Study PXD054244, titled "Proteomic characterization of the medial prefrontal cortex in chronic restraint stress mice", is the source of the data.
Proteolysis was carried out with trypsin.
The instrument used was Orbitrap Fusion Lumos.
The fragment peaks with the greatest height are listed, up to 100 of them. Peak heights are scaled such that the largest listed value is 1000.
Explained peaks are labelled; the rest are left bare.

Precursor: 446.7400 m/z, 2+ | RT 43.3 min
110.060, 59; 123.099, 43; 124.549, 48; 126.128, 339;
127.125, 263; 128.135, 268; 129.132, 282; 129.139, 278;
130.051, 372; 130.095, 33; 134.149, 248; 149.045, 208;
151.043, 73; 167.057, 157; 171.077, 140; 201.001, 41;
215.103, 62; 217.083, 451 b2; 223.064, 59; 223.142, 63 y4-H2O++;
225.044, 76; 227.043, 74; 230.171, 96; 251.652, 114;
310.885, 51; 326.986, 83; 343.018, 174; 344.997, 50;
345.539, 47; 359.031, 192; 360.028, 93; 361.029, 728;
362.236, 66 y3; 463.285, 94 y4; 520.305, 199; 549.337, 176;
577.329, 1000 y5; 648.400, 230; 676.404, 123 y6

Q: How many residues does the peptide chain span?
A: 8 amino acid residues.

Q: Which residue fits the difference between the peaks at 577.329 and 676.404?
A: The distance between the peaks is 99.075, which fits the residue mass of valine (V), 99.068.

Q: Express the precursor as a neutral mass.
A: Mass (neutral) 891.465 Da, computed as (m/z − 1.00728) × 2.

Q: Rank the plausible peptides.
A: ESVNTSKK, probability 90%

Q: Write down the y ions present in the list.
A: y3, y4, y5 and y6.

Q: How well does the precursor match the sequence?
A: Calc. m/z 446.7404, error -0.8 ppm.